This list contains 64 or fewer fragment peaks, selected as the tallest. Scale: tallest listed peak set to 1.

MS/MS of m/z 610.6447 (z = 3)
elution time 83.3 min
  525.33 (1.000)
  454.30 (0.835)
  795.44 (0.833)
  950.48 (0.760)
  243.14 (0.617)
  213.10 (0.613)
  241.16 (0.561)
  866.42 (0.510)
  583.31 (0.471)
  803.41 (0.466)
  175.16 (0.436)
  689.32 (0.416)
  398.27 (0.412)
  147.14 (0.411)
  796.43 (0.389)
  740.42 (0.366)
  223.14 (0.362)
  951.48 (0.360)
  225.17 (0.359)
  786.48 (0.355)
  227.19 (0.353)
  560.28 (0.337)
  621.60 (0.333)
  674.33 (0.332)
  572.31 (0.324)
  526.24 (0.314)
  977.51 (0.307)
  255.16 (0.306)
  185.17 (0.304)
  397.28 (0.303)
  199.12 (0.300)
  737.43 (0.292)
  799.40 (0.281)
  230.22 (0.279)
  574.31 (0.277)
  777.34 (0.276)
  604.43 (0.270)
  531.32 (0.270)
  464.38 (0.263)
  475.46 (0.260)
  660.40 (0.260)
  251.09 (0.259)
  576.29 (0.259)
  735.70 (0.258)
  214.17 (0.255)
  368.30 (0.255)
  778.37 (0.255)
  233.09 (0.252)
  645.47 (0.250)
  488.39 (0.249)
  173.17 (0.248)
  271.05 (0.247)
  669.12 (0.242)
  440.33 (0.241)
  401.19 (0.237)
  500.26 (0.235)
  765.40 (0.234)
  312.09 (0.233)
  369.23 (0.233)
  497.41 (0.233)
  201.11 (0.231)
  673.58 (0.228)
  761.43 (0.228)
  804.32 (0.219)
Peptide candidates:
#1 [+26.0157]-VDVNAPDVQAPDWHLK [probable, 90%]
Mods: an acetaldehyde adduct on the N-terminus
Monoisotopic mass: 1828.9108 Da
Explained intensity: 33%
Organism: Homo sapiens
Neutral mass: 1828.912 Da
Interpreted peaks:
y1 +K: 147.14
y3 +HL: 397.28
y3(2+): 199.12
y4 +W: 583.31
y6 +PD: 795.44
y7 +A: 866.42
y12(2+): 689.32
b2 +[+26.0157]-VD: 241.16
b4 +VN: 454.30
b5 +A: 525.33
b2-H2O: 223.14
a2: 213.10
b5+i: 526.24
y6+i: 796.43

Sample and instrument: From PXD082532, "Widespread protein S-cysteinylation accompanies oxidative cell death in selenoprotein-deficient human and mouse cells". The study's record names Homo sapiens and Mus musculus. The sample: extract: in-gel tryptic digest. Enzyme: trypsin. Note that the data were acquired on Orbitrap Fusion Lumos with HCD fragmentation. Fragment m/z values are accurate only to about 0.5.